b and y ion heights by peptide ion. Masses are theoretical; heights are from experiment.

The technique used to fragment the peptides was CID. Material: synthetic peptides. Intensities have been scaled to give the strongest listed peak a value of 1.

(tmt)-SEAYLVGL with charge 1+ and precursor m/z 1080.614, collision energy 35
```
446.245 (0.080) = b2+
517.282 (0.120) = b3+
680.345 (0.370) = b4+
793.429 (0.770) = b5+
892.498 (1.000) = b6+
949.519 (0.230) = b7+
```

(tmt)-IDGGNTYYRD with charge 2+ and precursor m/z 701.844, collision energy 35
```
290.146 (0.010) = y2+
343.254 (0.130) = b1+
359.164 (0.010) = y5++
444.696 (0.010) = y7++
453.209 (0.060) = y3+
458.281 (0.780) = b2+
473.207 (0.010) = y8++
515.303 (0.040) = b3+
530.720 (0.010) = y9++
572.324 (0.050) = b4+
616.273 (0.070) = y4+
635.325 (0.880) = b9++
686.367 (0.150) = b5+
717.320 (0.030) = y5+
787.415 (0.190) = b6+
831.363 (0.040) = y6+
888.385 (0.040) = y7+
945.406 (1.000) = y8+
950.478 (0.250) = b7+
1060.433 (0.260) = y9+
1113.541 (0.110) = b8+
```

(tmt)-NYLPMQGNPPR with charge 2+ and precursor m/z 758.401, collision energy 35
```
272.172 (0.010) = y2+
344.213 (0.170) = b1+
369.224 (0.080) = y3+
448.724 (0.010) = y8++
483.267 (0.020) = y4+
507.276 (0.440) = b2+
540.289 (0.070) = y5+
620.361 (0.590) = b3+
668.347 (0.040) = y6+
717.413 (0.030) = b4+
799.388 (0.030) = y7+
848.454 (0.050) = b5+
896.441 (1.000) = y8+
976.512 (0.050) = b6+
1009.525 (0.240) = y9+
1033.534 (0.050) = b7+
1147.577 (0.280) = b8+
1172.588 (0.160) = y10+
1244.630 (0.010) = b9+
1341.682 (0.030) = b10+
```

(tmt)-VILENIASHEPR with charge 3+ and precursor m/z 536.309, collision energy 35
```
175.119 (0.080) = y1+
269.640 (0.090) = y4++
272.172 (0.830) = y2+
313.156 (0.110) = y5++
329.239 (0.030) = b1+
348.675 (0.150) = y6++
401.214 (0.120) = y3+
405.217 (0.040) = y7++
442.323 (0.190) = b2+
462.238 (0.170) = y8++
526.760 (0.140) = y9++
555.407 (0.220) = b3+
583.302 (0.010) = y10++
603.856 (0.110) = b9++
625.305 (0.580) = y5+
639.844 (0.010) = y11++
668.377 (1.000) = b10++
684.449 (0.310) = b4+
696.342 (0.720) = y6+
716.904 (0.060) = b11++
798.492 (0.760) = b5+
809.426 (0.050) = y7+
911.576 (0.110) = b6+
923.469 (0.020) = y8+
982.613 (0.080) = b7+
1052.512 (0.010) = y9+
1069.646 (0.060) = b8+
```

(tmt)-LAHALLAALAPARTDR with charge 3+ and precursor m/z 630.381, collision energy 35
```
274.151 (0.070) = y4++
276.179 (0.100) = b3++
311.697 (0.210) = b4++
343.254 (0.100) = b1+
358.196 (0.060) = y6++
368.239 (0.230) = b5++
391.194 (0.020) = y3+
393.714 (0.040) = y7++
414.291 (0.090) = b2+
424.781 (0.420) = b6++
450.257 (0.040) = y8++
460.300 (0.520) = b7++
485.775 (0.040) = y9++
495.819 (0.590) = b8++
521.294 (0.040) = y10++
547.295 (0.020) = y4+
551.350 (0.100) = b3+
552.361 (0.150) = b9++
577.836 (0.060) = y11++
587.879 (0.110) = b10++
618.332 (0.080) = y5+
622.387 (0.140) = b4+
669.896 (0.060) = y13++
671.924 (0.020) = b12++
715.385 (0.090) = y6+
735.471 (0.070) = b5+
738.426 (0.100) = y14++
749.975 (0.060) = b13++
773.944 (0.250) = y15++
786.422 (0.070) = y7+
800.498 (0.030) = b14++
848.556 (0.040) = b6+
858.012 (1.000) = b15++
899.506 (0.030) = y8+
919.593 (0.030) = b7+
970.543 (0.010) = y9+
990.630 (0.020) = b8+
1041.580 (0.020) = y10+
1103.714 (0.060) = b9+
1174.751 (0.030) = b10+
```

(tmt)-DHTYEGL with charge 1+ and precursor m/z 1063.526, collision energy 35
```
345.197 (0.110) = b1+
481.229 (0.010) = y4+
482.256 (0.150) = b2+
582.277 (0.010) = y5+
583.304 (0.180) = b3+
719.336 (0.240) = y6+
746.367 (0.360) = b4+
875.410 (1.000) = b5+
932.431 (0.430) = b6+
```

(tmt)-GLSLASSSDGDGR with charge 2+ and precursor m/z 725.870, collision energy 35
```
232.140 (0.600) = y2+
287.192 (0.090) = b1+
400.276 (0.110) = b2+
404.189 (0.500) = y4+
487.308 (0.170) = b3+
519.216 (0.010) = y5+
526.236 (0.020) = y11++
582.778 (0.040) = y12++
600.392 (0.170) = b4+
606.248 (0.060) = y6+
671.429 (0.310) = b5+
693.280 (0.270) = y7+
758.461 (0.190) = b6+
780.312 (0.090) = y8+
845.493 (0.080) = b7+
851.349 (0.150) = y9+
932.525 (0.030) = b8+
964.433 (0.090) = y10+
1047.552 (1.000) = b9+
1051.465 (0.150) = y11+
1104.573 (0.030) = b10+
1219.600 (0.920) = b11+
1276.622 (0.070) = b12+
```

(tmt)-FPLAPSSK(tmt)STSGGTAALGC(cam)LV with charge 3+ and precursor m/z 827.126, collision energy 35
```
377.239 (0.070) = b1+
391.201 (0.030) = y3+
448.222 (0.090) = y4+
561.307 (0.130) = y5+
587.375 (0.060) = b3+
632.344 (0.130) = y6+
643.897 (0.190) = b8++
658.413 (0.140) = b4+
687.413 (0.090) = b9++
703.381 (0.140) = y7+
737.937 (0.160) = b10++
755.465 (0.070) = b5+
775.924 (0.040) = y14++
781.453 (0.320) = b11++
804.428 (0.150) = y8+
809.964 (0.200) = b12++
838.475 (0.050) = b13++
842.497 (0.020) = b6+
861.450 (0.020) = y9+
862.956 (0.010) = y16++
888.998 (0.120) = b14++
911.483 (0.180) = y17++
918.471 (0.050) = y10+
924.517 (0.510) = b15++
929.529 (0.010) = b7+
947.001 (0.100) = y18++
960.036 (0.760) = b16++
1003.543 (0.020) = y19++
1005.503 (0.030) = y11+
1016.578 (1.000) = b17++
1045.088 (0.170) = b18++
1052.069 (0.240) = y20++
1106.551 (0.030) = y12+
1125.104 (0.280) = b19++
1181.646 (0.020) = b20++
1193.583 (0.030) = y13+
```

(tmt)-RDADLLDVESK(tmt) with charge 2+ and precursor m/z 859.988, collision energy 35
```
376.276 (0.120) = y1+
386.271 (0.070) = b1+
403.727 (0.020) = y5++
463.308 (0.260) = y2+
501.298 (0.120) = b2+
514.782 (0.040) = b7++
572.335 (0.050) = b3+
574.324 (0.020) = y8++
592.350 (0.080) = y3+
628.838 (0.010) = b9++
672.354 (0.020) = b10++
687.362 (0.950) = b4+
691.419 (1.000) = y4+
800.446 (0.070) = b5+
806.446 (0.130) = y5+
913.530 (0.090) = b6+
919.530 (0.050) = y6+
1028.557 (0.880) = b7+
1032.614 (0.920) = y7+
1127.626 (0.050) = b8+
1147.641 (0.040) = y8+
1218.678 (0.160) = y9+
1256.668 (0.160) = b9+
1333.705 (0.120) = y10+
1343.700 (0.050) = b10+
```

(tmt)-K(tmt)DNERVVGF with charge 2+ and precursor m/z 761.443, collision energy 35
```
473.274 (0.065) = b4++
551.324 (0.283) = b5++
577.346 (0.315) = y5+
587.428 (0.196) = b1+
600.859 (0.174) = b6++
650.393 (0.217) = b7++
678.904 (0.239) = b8++
702.455 (1.000) = b2+
706.388 (0.065) = y6+
816.498 (0.076) = b3+
820.431 (0.913) = y7+
935.458 (0.130) = y8+
945.541 (0.239) = b4+
1200.710 (0.011) = b6+
```

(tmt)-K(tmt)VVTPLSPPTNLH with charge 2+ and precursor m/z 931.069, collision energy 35
```
383.204 (0.020) = y3+
484.251 (0.020) = y4+
548.878 (0.030) = b6++
581.304 (0.050) = y5+
587.428 (0.090) = b1+
588.325 (0.030) = y11++
592.394 (0.100) = b7++
640.921 (0.030) = b8++
678.357 (0.710) = y6+
686.497 (0.100) = b2+
689.447 (0.010) = b9++
739.971 (0.020) = b10++
765.389 (0.130) = y7+
785.565 (0.190) = b3+
796.992 (0.400) = b11++
853.534 (0.540) = b12++
878.473 (0.010) = y8+
886.613 (0.390) = b4+
975.526 (0.160) = y9+
1076.573 (0.050) = y10+
1096.749 (0.290) = b6+
1175.642 (0.030) = y11+
1183.781 (1.000) = b7+
1274.710 (0.030) = y12+
1280.834 (0.020) = b8+
1478.935 (0.030) = b10+
1592.978 (0.050) = b11+
1706.062 (0.080) = b12+
```

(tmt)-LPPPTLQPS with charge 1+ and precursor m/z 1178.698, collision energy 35
```
440.307 (0.030) = b2+
537.360 (0.040) = b3+
634.413 (0.200) = b4+
642.346 (0.030) = y6+
735.460 (0.010) = b5+
739.398 (0.110) = y7+
836.451 (1.000) = y8+
848.544 (0.070) = b6+
976.603 (0.240) = b7+
1073.656 (0.010) = b8+
```

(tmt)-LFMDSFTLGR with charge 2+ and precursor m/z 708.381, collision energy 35
```
343.254 (0.160) = b1+
345.224 (0.020) = y3+
446.272 (0.020) = y4+
490.323 (0.140) = b2+
593.341 (0.050) = y5+
621.363 (0.100) = b3+
680.373 (1.000) = y6+
736.390 (0.840) = b4+
795.400 (0.090) = y7+
823.422 (0.100) = b5+
926.440 (0.140) = y8+
970.491 (0.080) = b6+
1071.538 (0.110) = b7+
1073.508 (0.360) = y9+
1184.622 (0.030) = b8+
1241.644 (0.070) = b9+
```